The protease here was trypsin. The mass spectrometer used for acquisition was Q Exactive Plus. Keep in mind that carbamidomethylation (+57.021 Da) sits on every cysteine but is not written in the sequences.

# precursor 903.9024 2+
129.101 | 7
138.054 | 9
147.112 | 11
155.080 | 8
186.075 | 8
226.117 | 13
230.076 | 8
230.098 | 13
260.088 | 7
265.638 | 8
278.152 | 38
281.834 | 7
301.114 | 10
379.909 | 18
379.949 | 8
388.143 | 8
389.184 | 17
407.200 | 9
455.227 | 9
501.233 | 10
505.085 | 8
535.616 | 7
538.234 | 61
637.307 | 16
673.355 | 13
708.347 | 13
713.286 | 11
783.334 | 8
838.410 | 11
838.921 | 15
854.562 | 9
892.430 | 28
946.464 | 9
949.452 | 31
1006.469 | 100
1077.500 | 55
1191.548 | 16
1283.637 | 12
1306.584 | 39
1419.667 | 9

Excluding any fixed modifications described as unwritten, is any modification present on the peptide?
Modifications to report: none.

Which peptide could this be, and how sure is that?
#1 AGDGSLDNAGGPSAVMEMK (0.99)

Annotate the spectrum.
- 129.101: y1-H2O
- 147.112: y1
- 230.076: int DN
- 260.088: int DGS
- 278.152: y2
- 301.114: b4
- 388.143: b5
- 389.184: y3-H2O
- 407.200: y3
- 501.233: b6
- 538.234: y4
- 637.307: y5
- 708.347: y6
- 713.286: b8-NH3
- 783.334: b9-H2O
- 892.430: y8
- 949.452: y9
- 1006.469: y10
- 1077.500: y11
- 1191.548: y12
- 1306.584: y13
- 1419.667: y14

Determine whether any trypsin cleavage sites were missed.
Missed cleavages: none.